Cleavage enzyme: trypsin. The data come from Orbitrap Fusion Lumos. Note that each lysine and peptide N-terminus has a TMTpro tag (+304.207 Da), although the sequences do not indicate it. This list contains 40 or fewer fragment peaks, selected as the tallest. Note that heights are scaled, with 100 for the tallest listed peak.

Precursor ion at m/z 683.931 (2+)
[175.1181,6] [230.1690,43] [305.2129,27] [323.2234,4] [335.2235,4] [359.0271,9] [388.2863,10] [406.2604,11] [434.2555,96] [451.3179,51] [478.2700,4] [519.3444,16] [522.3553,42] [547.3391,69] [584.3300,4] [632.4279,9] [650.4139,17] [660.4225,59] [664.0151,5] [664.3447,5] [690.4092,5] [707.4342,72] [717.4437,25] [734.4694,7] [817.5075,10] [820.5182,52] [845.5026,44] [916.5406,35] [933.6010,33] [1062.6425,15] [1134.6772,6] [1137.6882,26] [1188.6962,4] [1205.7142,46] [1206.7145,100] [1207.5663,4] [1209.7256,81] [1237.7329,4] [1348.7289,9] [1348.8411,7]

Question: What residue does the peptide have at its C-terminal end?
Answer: It is lysine (K).

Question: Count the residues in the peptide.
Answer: 7 amino acid residues.

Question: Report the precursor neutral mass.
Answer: 1365.847 Da, calculated as (m/z − 1.00728) × 2.

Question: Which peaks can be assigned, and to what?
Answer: 451.3179 y1, 522.3553 y2, 650.4139 y3, 820.5182 y5, 933.6010 y6, 434.2555 b1, 547.3391 b2, 717.4437 b4, 845.5026 b5, 916.5406 b6, 406.2604 a1, 519.3444 a2, 817.5075 a5, 305.2129 intact tag

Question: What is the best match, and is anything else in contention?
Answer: ELVAQAK - fairly high

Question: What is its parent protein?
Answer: Bcl-2-related ovarian killer protein (Bok, O35425), residues 26 to 32.

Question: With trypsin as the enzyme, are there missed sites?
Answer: Missed cleavages: none.